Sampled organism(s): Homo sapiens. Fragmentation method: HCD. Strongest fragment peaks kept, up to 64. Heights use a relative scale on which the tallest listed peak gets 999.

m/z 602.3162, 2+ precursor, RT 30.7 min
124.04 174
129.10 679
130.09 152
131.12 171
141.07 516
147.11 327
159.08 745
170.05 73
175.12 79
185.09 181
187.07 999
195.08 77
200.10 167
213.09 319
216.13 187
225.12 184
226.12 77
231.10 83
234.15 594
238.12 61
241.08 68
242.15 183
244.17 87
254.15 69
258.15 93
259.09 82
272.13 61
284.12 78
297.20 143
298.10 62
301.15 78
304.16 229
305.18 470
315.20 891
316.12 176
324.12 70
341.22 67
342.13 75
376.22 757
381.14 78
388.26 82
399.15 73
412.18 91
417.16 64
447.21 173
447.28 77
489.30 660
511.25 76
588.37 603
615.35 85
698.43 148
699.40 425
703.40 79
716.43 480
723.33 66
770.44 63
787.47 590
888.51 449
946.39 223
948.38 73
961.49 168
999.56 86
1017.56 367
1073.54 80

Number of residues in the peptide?
It contains 12 residues.

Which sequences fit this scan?
GEETAQVLAASK
Conf.: confident, 99%

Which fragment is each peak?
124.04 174 none
129.10 679 y1-H2O
130.09 152 y1-NH3
131.12 171 none
141.07 516 none
147.11 327 y1
159.08 745 a2
170.05 73 none
175.12 79 none
185.09 181 none
187.07 999 b2
195.08 77 none
200.10 167 int. AQ
213.09 319 int. ET-H2O
216.13 187 y2-H2O
225.12 184 none
226.12 77 none
231.10 83 int. ET
234.15 594 y2
238.12 61 none
241.08 68 int. EE-H2O
242.15 183 none
244.17 87 none
254.15 69 none
258.15 93 none
259.09 82 int. EE
272.13 61 none
284.12 78 none
297.20 143 none
298.10 62 b3-H2O
301.15 78 int. TAQ
304.16 229 none
305.18 470 y3
315.20 891 none
316.12 176 b3
324.12 70 none
341.22 67 int. QVL
342.13 75 none
376.22 757 y4
381.14 78 none
388.26 82 none
399.15 73 b4-H2O
412.18 91 none
417.16 64 b4
447.21 173 none
447.28 77 none
489.30 660 y5
511.25 76 none
588.37 603 y6
615.35 85 none
698.43 148 y7-H2O
699.40 425 y7-NH3
703.40 79 none
716.43 480 y7
723.33 66 none
770.44 63 y8-NH3
787.47 590 y8
888.51 449 y9
946.39 223 none
948.38 73 none
961.49 168 none
999.56 86 y10-H2O
1017.56 367 y10
1073.54 80 none

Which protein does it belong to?
Ubiquitin carboxyl-terminal hydrolase MINDY-2 (MINDY2, Q8NBR6), residues 223 to 234.